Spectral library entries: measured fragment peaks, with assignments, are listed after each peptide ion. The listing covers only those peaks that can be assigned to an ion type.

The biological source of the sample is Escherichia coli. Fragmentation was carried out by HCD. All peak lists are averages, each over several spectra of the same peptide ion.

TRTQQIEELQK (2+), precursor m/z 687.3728
[101.071 30] imm. Q
[101.107 4] imm. K
[102.055 19] imm. E
[112.087 6] imm. R-NH3
[129.102 74] y1-H2O
[130.086 43] y1-NH3
[147.113 64] y1
[230.113 17] internal-TQ
[241.082 7] internal-EE-H2O
[241.131 13] b2-NH3
[257.161 34] y2-H2O
[258.144 58] y2-NH3
[259.093 12] internal-EE
[275.171 23] y2
[308.166 11] b5 2+
[364.706 6] b6 2+
[388.255 16] y3
[429.227 10] b7 2+
[487.263 12] b4
[493.749 9] b8 2+
[517.298 9] y4
[587.324 8] a5
[615.321 31] b5
[646.340 6] y5
[678.369 12] precursor-H2O 2+
[678.862 21] precursor-NH3 2+
[700.411 16] a6
[728.405 23] b6
[829.452 12] a7
[857.447 41] b7
[958.495 33] a8
[986.489 100] b8
[1071.578 31] a9
[1099.574 39] b9
[1116.589 8] y9
[1199.640 17] a10
[1227.632 22] b10
Confidence: firm, 99%

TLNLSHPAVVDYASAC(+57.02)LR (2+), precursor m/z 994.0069
[136.076 3] imm. Y
[169.097 3] internal-PA
[175.119 8] y1
[187.145 6] a2
[197.103 3] internal-SH-CO
[215.139 7] b2
[225.099 5] internal-SH
[297.155 2] internal-NLS-H2O
[315.167 2] internal-NLS
[329.182 16] b3
[414.273 2] a4
[442.266 5] b4
[511.286 5] b5-H2O
[529.297 5] b5
[606.300 3] y5
[638.364 12] a6
[648.347 19] b6-H2O
[661.333 3] y12 2+
[666.358 14] b6
[677.340 3] y6
[720.857 11] y13-H2O 2+
[729.865 7] y13 2+
[834.453 2] b8
[840.405 23] y7
[886.941 4] y16 2+
[933.513 3] b9
[955.438 8] y8
[985.503 4] precursor-NH3 2+
[1054.501 10] y9
[1147.603 4] b11
[1153.564 7] y10
[1224.602 8] y11
[1321.659 100] y12
[1458.719 9] y13
[1545.749 9] y14
Confidence: firm, 99%

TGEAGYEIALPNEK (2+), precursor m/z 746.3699
[129.066 6] internal-AG
[129.102 23] y1-H2O
[130.087 9] y1-NH3
[131.082 8] a2
[136.076 30] imm. Y
[147.113 18] y1
[159.077 33] b2
[187.071 11] internal-GE
[201.087 13] internal-EA
[212.103 7] internal-PN
[215.139 6] internal-EI-CO
[226.083 4] internal-NE-H2O
[243.133 5] internal-EI
[244.093 11] internal-NE
[258.145 6] y2-H2O
[270.108 6] b3-H2O
[276.156 6] y2
[288.119 32] b3
[341.146 14] b4-H2O
[359.156 10] b4
[390.198 4] y3
[398.167 8] b5-H2O
[469.242 5] y4-H2O
[470.225 7] y4-NH3
[487.251 100] y4
[561.228 5] b6-H2O
[600.336 16] y5
[671.373 21] y6
[690.277 7] b7-H2O
[784.463 14] y7
[913.500 17] y8
[1076.559 7] y9
[1133.584 16] y10
[1204.619 8] y11
Confidence: firm, 99%

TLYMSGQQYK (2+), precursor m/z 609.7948
[101.071 22] imm. Q
[129.102 81] y1-H2O
[130.086 21] y1-NH3
[136.076 68] imm. Y
[147.113 26] y1
[187.144 100] a2
[215.139 39] b2
[378.202 9] b3
[623.313 10] y5
[710.346 40] y6
[841.386 30] y7
[1004.449 44] y8
Confidence: good, 85%
Alternatives: TLYMSGQYQK, speculative, 10%

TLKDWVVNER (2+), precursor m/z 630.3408
[159.092 4] imm. W
[175.119 26] y1
[187.144 79] a2
[197.128 5] b2-H2O
[215.139 20] b2
[242.186 7] internal-LK
[244.129 10] internal-KD
[401.178 8] y3-NH3
[418.202 11] y3
[440.251 4] b4-H2O
[458.261 17] b4
[514.763 8] y8-NH3 2+
[517.272 30] y4
[523.275 51] y8 2+
[579.817 6] y9 2+
[616.341 35] y5
[621.333 5] precursor-H2O 2+
[621.836 5] precursor-H2O 2+ M+1
[644.339 4] b5
[802.420 64] y6
[917.447 100] y7
[1045.542 42] y8
Confidence: firm, 99%